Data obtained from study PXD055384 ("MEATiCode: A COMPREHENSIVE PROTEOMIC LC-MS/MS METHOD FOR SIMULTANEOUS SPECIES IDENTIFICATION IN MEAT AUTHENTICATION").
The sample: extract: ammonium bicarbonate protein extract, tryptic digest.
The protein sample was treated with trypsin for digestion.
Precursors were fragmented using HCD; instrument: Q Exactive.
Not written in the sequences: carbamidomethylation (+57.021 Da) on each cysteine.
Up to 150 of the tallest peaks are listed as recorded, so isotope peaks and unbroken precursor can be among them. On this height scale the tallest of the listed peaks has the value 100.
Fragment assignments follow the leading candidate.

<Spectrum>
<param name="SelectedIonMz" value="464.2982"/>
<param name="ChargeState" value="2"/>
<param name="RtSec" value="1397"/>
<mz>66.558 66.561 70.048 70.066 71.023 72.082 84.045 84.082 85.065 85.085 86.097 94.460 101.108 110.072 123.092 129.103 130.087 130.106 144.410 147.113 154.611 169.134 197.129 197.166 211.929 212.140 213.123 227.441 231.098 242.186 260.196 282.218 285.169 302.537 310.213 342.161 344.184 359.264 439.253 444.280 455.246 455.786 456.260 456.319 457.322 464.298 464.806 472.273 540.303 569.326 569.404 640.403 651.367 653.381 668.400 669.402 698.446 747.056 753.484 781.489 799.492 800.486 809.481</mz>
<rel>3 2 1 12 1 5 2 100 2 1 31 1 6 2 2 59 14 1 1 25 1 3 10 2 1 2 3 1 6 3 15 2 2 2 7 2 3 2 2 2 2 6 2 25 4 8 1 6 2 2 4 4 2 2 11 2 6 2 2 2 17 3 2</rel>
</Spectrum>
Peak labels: 147.113 (y1 +K) | 260.196 (y2 +I) | 359.264 (y3 +V) | 456.319 (y4 +P) | 569.404 (y5 +I) | 698.446 (y6 +E) | 799.492 (y7 +T) | 472.273 (b4) | 569.326 (b5 +P) | 285.169 (b5 2+) | 668.400 (b6 +V) | 781.489 (b7 +I) | 129.103 (y1-H2O) | 130.087 (y1-NH3) | 242.186 (y2-H2O) | 212.140 (b2-H2O) | 213.123 (b2-NH3) | 342.161 (b3-NH3) | 455.246 (b4-NH3) | 651.367 (b6-NH3) | 101.108 (a1) | 444.280 (a4) | 640.403 (a6) | 753.484 (a7) | 455.786 (precursor-NH3 2+) | 464.298 (precursor 2+) | 169.134 (int(PV-CO)) | 197.129 (int(PV)) | 231.098 (int(TE)) | 310.213 (int(IPV)) | 344.184 (int(TEI)) | 439.253 (int(EIPV)) | 70.066 (imm. P) | 72.082 (imm. V) | 84.045 (imm. E-H2O) | 84.082 (imm. K-NH3) | 86.097 (imm. L/I) | 85.085 (imm. K-NH3 13C) | 130.106 (y1-H2O 13C) | 457.322 (y4 13C) | 669.402 (b6 13C)
Match: KTEIPVIK (98%)
Modifications: none | Molecular formula: C43H78N10O12 | Share of listed intensity explained: 92% | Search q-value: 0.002